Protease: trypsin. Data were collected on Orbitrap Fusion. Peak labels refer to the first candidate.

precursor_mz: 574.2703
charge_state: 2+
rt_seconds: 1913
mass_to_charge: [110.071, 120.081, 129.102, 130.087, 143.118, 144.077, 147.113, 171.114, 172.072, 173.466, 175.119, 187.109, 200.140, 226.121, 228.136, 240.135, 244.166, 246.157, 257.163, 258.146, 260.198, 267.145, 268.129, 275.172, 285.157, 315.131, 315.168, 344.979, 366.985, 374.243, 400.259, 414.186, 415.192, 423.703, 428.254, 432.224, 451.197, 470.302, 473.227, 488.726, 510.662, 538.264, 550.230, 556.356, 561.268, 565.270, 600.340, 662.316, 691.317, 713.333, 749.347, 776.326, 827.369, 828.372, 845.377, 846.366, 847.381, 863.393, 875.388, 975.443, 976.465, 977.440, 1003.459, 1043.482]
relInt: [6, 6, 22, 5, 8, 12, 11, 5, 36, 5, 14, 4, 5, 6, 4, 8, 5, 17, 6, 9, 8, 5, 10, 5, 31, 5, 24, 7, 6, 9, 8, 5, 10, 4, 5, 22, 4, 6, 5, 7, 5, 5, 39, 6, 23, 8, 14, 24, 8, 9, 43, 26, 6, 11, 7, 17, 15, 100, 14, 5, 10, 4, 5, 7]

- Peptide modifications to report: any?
  Negative.

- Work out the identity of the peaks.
  GL-CO internal at 143.118, a2 at 144.077, GL internal at 171.114, b2 at 172.072, y1 at 175.119, LN-CO internal at 200.140, LN internal at 228.136, y2 at 246.157, a3 at 257.163, b3-H2O at 267.145, b3-NH3 at 268.129, b3 at 285.157, LNS internal at 315.168, y4-NH3 at 415.192, y4 at 432.224, y5 at 561.268, parent-H2O++ at 565.270, y6 at 662.316, y7 at 749.347, y8-H2O at 845.377, y8-NH3 at 846.366, y8 at 863.393, y9 at 976.465

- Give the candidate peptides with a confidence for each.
  NGLNSTEGEAR 0.99

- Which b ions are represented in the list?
  b2 and b3.